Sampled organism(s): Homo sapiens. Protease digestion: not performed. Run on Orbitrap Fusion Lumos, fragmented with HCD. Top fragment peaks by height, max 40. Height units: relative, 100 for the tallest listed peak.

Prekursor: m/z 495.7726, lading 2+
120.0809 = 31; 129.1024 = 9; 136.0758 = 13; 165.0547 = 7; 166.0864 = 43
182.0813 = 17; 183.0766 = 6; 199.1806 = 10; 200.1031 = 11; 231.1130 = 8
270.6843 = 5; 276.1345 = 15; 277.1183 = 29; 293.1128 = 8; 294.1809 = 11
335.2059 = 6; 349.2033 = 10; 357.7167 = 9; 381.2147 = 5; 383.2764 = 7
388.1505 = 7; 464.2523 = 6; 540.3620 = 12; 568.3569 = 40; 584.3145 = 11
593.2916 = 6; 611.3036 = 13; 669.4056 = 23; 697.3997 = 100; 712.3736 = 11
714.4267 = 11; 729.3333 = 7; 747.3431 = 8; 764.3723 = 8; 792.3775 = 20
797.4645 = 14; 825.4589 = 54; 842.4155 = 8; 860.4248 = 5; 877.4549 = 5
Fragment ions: y1 +F (166.0864); y7 (764.3723); y8 +L (877.4549); b3 +ILR (383.2764); b6 +GGA (568.3569); b7 +E (697.3997); b7(2+) (349.2033); b8 +Q (825.4589); y2-H2O (276.1345); y2-NH3 (277.1183); y7-NH3 (747.3431); y8-NH3 (860.4248); a2 (199.1806); a6 (540.3620); a7 (669.4056); a8 (797.4645); imm. F (120.0809)
What it could be:
#1 ILRGGAEQF (high)
Modifications: none; Theoretical neutral mass: 989.5294 Da; Precursor error: +1.2 ppm; Matched intensity: 66%; Cleavages seen: 6 of 8; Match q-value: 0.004; Protein: T-complex protein 1 subunit eta (CCT7, Q99832); Precursor neutral mass: 989.531 Da